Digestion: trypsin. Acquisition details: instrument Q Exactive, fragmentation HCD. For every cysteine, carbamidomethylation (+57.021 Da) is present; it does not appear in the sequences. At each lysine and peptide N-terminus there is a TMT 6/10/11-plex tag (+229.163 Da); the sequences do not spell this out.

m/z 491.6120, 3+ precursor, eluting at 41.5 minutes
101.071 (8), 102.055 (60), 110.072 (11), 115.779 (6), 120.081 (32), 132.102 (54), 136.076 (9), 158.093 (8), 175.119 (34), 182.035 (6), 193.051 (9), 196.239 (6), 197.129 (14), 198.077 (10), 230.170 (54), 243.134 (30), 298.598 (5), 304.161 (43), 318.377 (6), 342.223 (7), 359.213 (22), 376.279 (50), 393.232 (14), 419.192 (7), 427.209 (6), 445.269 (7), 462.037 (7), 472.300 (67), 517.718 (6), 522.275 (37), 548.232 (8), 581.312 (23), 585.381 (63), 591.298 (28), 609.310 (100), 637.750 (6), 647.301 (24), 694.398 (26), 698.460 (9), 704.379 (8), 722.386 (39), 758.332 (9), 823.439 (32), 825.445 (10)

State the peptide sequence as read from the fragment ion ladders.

The precursor at m/z 491.6120, charge 3+, has a neutral mass of 1471.814 Da.

y series, C-terminal residue first, counted from water plus a proton (19.018):
y1 175.119: +156.101 = R
y2 304.161: +129.042 = E
y3 419.192: +115.031 = D
y4 548.232: +129.040 = E
y5 647.301: +99.069 = V
What remains between the final y ion and the whole peptide (MH+)? 825.52 = unidentified residues

Series: b; read from: N-terminus; start: a proton (1.007):
b1 359.213: +358.206 = E with the terminal +229.16
b2 472.300: +113.087 = L/I
b3 585.381: +113.081 = L/I
b4 698.460: +113.079 = L/I

Across the two ladders, b 698.460 to the complement of y 647.301: 128.07 = Q

Peptide match EILLQVEDER; calc. mass 1471.809 Da. Note that the steps do not separate L from I.

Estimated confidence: confident
Ion assignments:
175.12,y1
304.16,y2
419.19,y3
548.23,y4
647.30,y5
359.21,b1
472.30,b2
585.38,b3
698.46,b4
158.09,y1-NH3
758.33,y6-NH3
101.07,Q immonium
102.06,E immonium
230.17,whole tag